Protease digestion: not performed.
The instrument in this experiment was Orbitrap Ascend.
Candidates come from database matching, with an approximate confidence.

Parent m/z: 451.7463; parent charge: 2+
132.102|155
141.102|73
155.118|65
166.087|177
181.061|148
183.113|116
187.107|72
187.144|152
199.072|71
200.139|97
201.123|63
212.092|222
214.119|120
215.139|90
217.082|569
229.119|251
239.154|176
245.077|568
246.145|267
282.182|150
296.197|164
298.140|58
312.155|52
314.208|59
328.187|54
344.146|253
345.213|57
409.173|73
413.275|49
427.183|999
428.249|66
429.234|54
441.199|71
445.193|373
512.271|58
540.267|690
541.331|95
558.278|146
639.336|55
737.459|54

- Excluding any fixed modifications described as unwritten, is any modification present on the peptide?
  No.

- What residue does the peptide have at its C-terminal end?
  Leucine or isoleucine, symbol L/I.

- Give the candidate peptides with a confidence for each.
  DEVTIVNI
Confidence in the match: 99%
Not ruled out: none close

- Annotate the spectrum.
  y1 +I (132.102), y2 +N (246.145), y3 +V (345.213), b2 +DE (245.077), b3 +V (344.146), b4 +T (445.193), b5 +I (558.278), y2-NH3 (229.119), y3-NH3 (328.187), y5-H2O (541.331), b4-H2O (427.183), b5-H2O (540.267), b6-H2O (639.336), a2 (217.082), VT-H2O internal (183.113), TI-CO internal (187.144), VT internal (201.123), VN internal (214.119), TI internal (215.139), VTI-H2O internal (296.197), VTI internal (314.208), VTIV internal (413.275), TIVN internal (428.249)

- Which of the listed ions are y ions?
  y1, y2 and y3.